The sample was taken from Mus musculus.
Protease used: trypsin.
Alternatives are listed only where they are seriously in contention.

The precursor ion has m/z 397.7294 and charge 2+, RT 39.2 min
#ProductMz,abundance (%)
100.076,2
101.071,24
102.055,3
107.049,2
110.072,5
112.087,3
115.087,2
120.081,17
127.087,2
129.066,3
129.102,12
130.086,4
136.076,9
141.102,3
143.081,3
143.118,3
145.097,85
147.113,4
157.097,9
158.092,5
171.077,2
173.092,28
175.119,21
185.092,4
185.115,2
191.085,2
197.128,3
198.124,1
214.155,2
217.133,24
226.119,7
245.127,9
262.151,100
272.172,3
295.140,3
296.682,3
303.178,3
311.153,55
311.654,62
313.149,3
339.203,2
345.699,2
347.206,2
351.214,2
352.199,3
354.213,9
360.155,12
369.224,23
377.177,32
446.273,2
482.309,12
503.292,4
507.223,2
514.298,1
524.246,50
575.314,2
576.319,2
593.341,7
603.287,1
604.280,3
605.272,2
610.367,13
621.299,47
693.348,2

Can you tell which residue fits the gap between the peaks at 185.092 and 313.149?
The distance between the peaks is 128.057, which fits the residue mass of glutamine (Q), 128.059.

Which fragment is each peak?
| m/z | ion |
|---|---|
| 175.119 | y1 +R |
| 272.172 | y2 +P |
| 369.224 | y3 +P |
| 482.309 | y4 +L |
| 610.367 | y5 +Q |
| 354.213 | y6^2 +P |
| 185.092 | b2 +SP |
| 313.149 | b3 +Q |
| 158.092 | y1-NH3 |
| 351.214 | y3-H2O |
| 352.199 | y3-NH3 |
| 593.341 | y5-NH3 |
| 345.699 | y6-NH3^2 |
| 295.140 | b3-H2O |
| 157.097 | a2 |
| 101.071 | imm(Q) |
| 112.087 | imm(R-NH3) |

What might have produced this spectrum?
1) SPQLPPR (99%)